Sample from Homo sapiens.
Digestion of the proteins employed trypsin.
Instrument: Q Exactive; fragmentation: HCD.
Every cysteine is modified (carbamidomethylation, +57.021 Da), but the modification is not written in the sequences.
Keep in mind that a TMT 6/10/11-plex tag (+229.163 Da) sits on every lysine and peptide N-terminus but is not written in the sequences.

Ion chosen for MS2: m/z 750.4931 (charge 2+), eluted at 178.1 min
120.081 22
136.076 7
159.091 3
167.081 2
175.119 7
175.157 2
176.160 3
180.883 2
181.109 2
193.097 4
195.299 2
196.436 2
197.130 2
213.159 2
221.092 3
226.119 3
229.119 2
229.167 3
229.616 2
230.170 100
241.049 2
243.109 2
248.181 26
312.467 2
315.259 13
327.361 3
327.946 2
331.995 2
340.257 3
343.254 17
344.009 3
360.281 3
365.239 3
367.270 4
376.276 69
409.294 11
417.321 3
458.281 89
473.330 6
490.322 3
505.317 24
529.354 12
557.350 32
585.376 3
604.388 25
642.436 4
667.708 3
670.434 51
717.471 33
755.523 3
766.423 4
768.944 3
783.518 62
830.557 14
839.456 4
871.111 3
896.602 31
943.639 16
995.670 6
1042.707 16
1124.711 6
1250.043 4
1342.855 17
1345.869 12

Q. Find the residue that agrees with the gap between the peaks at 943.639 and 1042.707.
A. It works out to 99.068, which fits valine (V) (residue mass 99.068).

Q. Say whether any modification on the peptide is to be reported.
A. No modifications to list.

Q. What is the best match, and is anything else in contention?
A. LDVLLLVEK
Confidence in the match: 99%

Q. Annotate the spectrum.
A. 213.159: VL internal, 229.119: VE internal, 230.170: cleaved tag, 315.259: a1, 340.257: LLL internal, 343.254: b1, 376.276: y1, 458.281: b2, 505.317: y2, 529.354: a3, 557.350: b3, 604.388: y3, 642.436: a4, 670.434: b4, 717.471: y4, 755.523: a5, 783.518: b5, 830.557: y5, 896.602: b6, 943.639: y6, 995.670: b7, 1042.707: y7, 1124.711: b8

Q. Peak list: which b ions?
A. b1, b2, b3, b4, b5, b6, b7 and b8.